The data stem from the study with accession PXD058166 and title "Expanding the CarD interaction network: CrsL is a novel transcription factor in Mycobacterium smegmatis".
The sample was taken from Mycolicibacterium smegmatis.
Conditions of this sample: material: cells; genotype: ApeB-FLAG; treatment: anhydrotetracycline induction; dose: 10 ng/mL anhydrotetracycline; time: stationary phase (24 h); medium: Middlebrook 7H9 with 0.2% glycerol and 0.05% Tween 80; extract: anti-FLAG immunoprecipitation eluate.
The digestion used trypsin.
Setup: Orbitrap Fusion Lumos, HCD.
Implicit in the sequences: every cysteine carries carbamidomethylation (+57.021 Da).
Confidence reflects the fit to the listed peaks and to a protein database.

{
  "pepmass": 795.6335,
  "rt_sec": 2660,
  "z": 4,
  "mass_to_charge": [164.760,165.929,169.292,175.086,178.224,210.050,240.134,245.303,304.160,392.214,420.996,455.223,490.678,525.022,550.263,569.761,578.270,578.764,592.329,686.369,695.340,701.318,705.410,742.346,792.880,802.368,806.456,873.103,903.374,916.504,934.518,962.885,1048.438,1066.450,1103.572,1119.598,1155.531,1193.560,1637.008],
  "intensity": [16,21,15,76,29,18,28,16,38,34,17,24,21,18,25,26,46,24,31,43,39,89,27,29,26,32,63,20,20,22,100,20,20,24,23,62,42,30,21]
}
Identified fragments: 304.16 is y2, 701.32 is y6, 802.37 is y7, 1155.53 is y11, 578.27 is y11^2, 792.88 is b15^2, 569.76 is y11-17^2, 455.22 is internal PGQAT
Interpretation: VTLSSEHEPATEVFGLPTEPGQATPQGDER - possible